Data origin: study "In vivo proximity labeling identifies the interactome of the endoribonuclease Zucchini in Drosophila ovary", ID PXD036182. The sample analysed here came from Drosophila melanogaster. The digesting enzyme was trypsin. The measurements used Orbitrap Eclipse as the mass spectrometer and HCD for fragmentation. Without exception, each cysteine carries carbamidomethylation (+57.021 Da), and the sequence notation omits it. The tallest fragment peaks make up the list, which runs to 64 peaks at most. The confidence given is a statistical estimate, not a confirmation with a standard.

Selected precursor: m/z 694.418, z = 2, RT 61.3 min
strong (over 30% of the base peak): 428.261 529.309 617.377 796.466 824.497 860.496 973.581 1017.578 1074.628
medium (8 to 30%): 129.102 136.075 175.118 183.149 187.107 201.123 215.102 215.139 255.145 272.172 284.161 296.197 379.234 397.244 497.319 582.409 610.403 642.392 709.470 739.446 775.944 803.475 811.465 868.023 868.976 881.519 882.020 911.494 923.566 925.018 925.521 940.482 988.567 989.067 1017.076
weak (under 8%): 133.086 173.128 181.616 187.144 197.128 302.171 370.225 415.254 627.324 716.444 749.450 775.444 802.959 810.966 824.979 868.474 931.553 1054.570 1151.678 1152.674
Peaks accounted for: [(175.118, "y1 +R"), (617.377, "y5"), (716.444, "y6 +V"), (803.475, "y7 +S"), (860.496, "y8 +G"), (973.581, "y9 +L"), (1074.628, "y10 +T"), (201.123, "b2 +IS"), (415.254, "b4 +IT"), (529.309, "y10-NH3^2"), (296.197, "b3-H2O"), (397.244, "b4-H2O"), (173.128, "a2"), (284.161, "internal SVP"), (302.171, "internal SIT")]
Peptide: ISITLGSVPFVVR - 99%
Chemical formula: C65H110N16O17
Explained intensity: 37%
Observed mass: 1386.821 Da
Order not fixed by the main ion series: I1-S2, P9-V12
Probable second peptide in the scan: GRLVAIVDVIDQNRVLVDGPLTGVPR, 4+, precursor 693.65. Ions: y2 272.172, y4 428.261, b5 497.319, b6 610.403, y6 642.392, b7 709.470, y7 739.446, y8 796.466, b8 824.497, y9 911.494, b9 923.566, b11 1151.678